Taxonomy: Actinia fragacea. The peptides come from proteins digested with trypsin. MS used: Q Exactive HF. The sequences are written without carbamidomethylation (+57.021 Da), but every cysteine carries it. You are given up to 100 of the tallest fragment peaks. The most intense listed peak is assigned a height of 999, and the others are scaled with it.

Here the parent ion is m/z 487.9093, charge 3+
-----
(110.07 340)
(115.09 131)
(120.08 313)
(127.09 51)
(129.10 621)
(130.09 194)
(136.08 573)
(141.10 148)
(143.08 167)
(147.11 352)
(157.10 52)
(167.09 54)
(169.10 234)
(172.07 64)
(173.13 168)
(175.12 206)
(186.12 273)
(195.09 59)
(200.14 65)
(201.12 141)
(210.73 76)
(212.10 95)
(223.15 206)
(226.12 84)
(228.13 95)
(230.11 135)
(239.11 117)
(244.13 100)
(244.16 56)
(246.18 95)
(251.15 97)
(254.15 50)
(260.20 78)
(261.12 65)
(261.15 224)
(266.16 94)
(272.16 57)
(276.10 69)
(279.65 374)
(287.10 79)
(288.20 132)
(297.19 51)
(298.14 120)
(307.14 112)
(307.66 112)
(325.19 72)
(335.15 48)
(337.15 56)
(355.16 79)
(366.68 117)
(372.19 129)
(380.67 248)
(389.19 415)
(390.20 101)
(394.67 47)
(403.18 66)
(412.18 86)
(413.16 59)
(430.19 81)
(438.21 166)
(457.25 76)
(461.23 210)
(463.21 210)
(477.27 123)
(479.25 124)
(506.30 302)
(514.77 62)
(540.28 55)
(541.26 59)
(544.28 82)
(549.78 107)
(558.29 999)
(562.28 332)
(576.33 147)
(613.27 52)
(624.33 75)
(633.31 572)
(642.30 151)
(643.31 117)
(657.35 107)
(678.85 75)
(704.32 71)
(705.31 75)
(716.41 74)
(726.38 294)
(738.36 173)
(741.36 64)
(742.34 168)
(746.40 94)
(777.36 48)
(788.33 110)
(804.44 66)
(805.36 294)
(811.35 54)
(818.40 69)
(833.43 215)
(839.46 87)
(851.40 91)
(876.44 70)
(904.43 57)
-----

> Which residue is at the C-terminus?
Residue: lysine (K).

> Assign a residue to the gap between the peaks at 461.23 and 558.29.
The gap amounts to 97.06; the matching residue is proline (P) at residue mass 97.05.

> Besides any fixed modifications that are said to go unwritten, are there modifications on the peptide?
None.

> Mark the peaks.
147.11 = y1 +K, 261.15 = y2 +N, 390.20 = y3 +E, 461.23 = y4 +A, 558.29 = y5 +P, 279.65 = y5++, 657.35 = y6 +V, 266.16 = b2 +KH, 642.30 = b5 +DNF, 805.36 = b6 +Y, 403.18 = b6++, 904.43 = b7 +V, 129.10 = y1-H2O, 130.09 = y1-NH3, 244.13 = y2-NH3, 372.19 = y3-H2O, 540.28 = y5-H2O, 239.11 = b4-H2O++, 788.33 = b6-NH3, 394.67 = b6-NH3++, 777.36 = a6, 298.14 = internal PAE, 412.18 = internal PAEN, 110.07 = imm. H, 120.08 = imm. F, 136.08 = imm. Y

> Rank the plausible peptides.
KHDNFYVPAENK
ID confidence: 99%
Also possible: none

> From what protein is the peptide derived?
Large ribosomal subunit protein uL30 (LOC116297251, A0A6P8I9H4, Actinia tenebrosa), residues 74 to 85.